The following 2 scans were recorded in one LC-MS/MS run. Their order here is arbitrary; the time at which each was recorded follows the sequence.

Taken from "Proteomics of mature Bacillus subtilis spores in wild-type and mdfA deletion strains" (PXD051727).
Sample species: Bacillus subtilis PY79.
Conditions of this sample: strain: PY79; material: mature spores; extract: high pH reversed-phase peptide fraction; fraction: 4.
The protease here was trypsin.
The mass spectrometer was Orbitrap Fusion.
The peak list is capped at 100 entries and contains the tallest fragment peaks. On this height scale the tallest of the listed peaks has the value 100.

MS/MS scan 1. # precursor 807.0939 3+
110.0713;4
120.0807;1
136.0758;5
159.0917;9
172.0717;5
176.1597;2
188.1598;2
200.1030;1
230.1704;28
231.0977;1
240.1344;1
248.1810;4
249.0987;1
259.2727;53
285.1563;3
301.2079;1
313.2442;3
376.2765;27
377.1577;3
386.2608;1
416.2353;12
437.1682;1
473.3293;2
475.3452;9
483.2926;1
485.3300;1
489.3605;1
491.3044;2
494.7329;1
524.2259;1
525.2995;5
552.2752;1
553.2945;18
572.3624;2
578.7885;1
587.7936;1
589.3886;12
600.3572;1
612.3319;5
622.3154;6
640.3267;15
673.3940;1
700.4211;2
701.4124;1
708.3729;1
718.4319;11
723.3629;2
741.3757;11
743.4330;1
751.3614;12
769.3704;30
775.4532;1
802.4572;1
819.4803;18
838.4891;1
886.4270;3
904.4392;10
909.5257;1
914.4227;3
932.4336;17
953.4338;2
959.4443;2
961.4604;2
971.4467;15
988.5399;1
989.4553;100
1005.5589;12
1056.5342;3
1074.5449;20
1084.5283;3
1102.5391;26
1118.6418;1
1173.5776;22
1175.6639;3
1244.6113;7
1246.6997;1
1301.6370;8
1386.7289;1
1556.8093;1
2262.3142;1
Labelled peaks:
m/z 989.46: b7
m/z 769.37: b5
m/z 230.17: whole tag
m/z 376.28: y1
m/z 1102.54: b8
m/z 1173.58: b9
m/z 1074.54: a8
m/z 819.48: y5
m/z 553.29: b3
m/z 932.43: b6
m/z 640.33: b4
m/z 971.45: b7-H2O
m/z 589.39: y3
m/z 751.36: b5-H2O
m/z 416.24: b2
m/z 1005.56: y6
m/z 718.43: y4
m/z 741.38: a5
m/z 904.44: a6
m/z 475.35: y2
m/z 159.09: imm(W)
m/z 1301.64: b11
m/z 1244.61: b10
m/z 622.32: b4-H2O
m/z 525.30: a3
m/z 612.33: a4
m/z 136.08: imm(Y)
m/z 110.07: imm(H)
m/z 914.42: b6-H2O
m/z 1084.53: b8-H2O
m/z 1175.66: y8
m/z 961.46: a7
m/z 572.36: y3-NH3
m/z 700.42: y4-H2O
m/z 1246.70: y9
m/z 1118.64: y7
m/z 231.10: int(TE)
m/z 200.10: int(AAG)
m/z 437.17: int(SEYG)
m/z 301.21: b1
m/z 802.46: y5-NH3
m/z 988.54: y6-NH3
Ranking: {"[+229.1629]-AN[+0.9840]HSEYGLAAGLWTENVK[+229.1629]": "confident, 99%"}
RT: 70.3 min

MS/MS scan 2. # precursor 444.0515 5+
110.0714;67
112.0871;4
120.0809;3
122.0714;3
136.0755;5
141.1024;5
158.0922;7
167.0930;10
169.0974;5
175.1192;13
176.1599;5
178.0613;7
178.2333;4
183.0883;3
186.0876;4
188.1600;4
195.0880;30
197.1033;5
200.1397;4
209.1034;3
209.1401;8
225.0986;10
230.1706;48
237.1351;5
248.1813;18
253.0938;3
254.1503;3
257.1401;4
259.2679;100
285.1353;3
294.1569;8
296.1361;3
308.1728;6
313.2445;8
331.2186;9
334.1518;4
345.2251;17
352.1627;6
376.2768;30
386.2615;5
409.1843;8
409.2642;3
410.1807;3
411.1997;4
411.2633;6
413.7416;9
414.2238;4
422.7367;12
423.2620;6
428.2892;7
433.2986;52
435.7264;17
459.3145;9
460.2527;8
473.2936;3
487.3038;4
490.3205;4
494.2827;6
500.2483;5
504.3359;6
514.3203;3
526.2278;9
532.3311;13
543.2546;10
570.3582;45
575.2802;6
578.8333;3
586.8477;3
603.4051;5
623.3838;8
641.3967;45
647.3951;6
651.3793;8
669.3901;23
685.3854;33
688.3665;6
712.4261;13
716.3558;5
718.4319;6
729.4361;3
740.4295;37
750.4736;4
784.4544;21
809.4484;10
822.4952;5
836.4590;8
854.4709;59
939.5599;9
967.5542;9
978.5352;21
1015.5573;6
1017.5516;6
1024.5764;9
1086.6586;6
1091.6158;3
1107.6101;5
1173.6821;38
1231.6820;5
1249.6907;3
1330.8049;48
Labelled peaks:
m/z 110.07: imm(H)
m/z 854.47: b6
m/z 433.30: y2
m/z 230.17: whole tag
m/z 570.36: y3
m/z 641.40: a4
m/z 740.43: b5
m/z 685.39: y4
m/z 376.28: y1
m/z 669.39: b4
m/z 784.45: y5
m/z 978.54: y7
m/z 532.33: b3
m/z 967.55: b7
m/z 939.56: a7
m/z 1024.58: b8
m/z 651.38: b4-H2O
m/z 409.18: int(GHVD)
m/z 836.46: b6-H2O
m/z 294.16: int(GHV)
m/z 308.17: int(IGH)
m/z 352.16: int(HVD)
m/z 504.34: a3
m/z 1107.61: b9-H2O
m/z 1231.68: y10-H2O
m/z 1091.62: y8
m/z 296.14: int(SHA)
m/z 410.18: int(SHAN)
m/z 1249.69: y10
m/z 514.32: b3-H2O
Ranking: {"SK[+229.1629]SHANIGTIGHVDHGK[+229.1629]": "confident, 99%"}
RT: 23.1 min